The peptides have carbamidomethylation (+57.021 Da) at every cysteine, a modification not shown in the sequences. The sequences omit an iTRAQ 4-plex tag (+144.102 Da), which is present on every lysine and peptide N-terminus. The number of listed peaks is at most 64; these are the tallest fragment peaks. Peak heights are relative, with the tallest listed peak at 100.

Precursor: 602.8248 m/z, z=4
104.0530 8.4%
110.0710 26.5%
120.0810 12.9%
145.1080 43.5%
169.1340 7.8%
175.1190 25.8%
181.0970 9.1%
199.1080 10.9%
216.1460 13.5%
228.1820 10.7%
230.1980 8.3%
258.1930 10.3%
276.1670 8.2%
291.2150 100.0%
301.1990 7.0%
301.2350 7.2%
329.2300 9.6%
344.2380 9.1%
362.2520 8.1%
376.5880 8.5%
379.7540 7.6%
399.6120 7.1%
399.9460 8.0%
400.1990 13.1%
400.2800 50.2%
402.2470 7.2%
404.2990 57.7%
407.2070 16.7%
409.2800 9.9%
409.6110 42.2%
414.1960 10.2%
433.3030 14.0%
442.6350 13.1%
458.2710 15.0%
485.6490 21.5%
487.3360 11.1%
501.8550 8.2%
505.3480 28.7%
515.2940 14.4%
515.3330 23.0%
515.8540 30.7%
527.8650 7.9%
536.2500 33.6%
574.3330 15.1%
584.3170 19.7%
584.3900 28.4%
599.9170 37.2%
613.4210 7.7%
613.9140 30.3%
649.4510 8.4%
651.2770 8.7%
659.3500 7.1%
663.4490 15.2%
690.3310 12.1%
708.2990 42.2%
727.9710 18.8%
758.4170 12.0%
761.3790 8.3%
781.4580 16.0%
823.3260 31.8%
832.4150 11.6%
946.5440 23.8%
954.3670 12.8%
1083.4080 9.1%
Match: IKVEKPVVEMDGDEMTR 99%
Molecular formula: C95[13C]9H178N25[15N]3O32S2; Calculated mass: 2407.2816 Da; Mass error: -4.8 ppm; Cleavages seen: 14 of 16; Protein: Isocitrate dehydrogenase [NADP], mitochondrial (Idh2, P54071); Observed mass: 2407.270 Da
What each peak is: 175.12 = y1, 276.17 = y2, 407.21 = y3, 536.25 = y4, 651.28 = y5, 708.30 = y6, 823.33 = y7, 954.37 = y8, 1083.41 = y9, 258.19 = b1, 379.75 = b4 2+, 515.85 = b5 2+, 344.24 = b5 3+, 376.59 = b6 3+, 613.91 = b7 2+, 409.61 = b7 3+, 663.45 = b8 2+, 442.64 = b8 3+, 727.97 = b9 2+, 485.65 = b9 3+, 230.20 = a1, 104.05 = immonium M, 145.11 = cleaved tag

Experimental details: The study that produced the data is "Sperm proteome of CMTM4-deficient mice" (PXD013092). Species sampled: Mus musculus. Recorded for this sample: material: sperm; itraq mix: Cmtm4 knockout and wild type. The protein sample was treated with trypsin for digestion. Acquisition instrument: Q Exactive.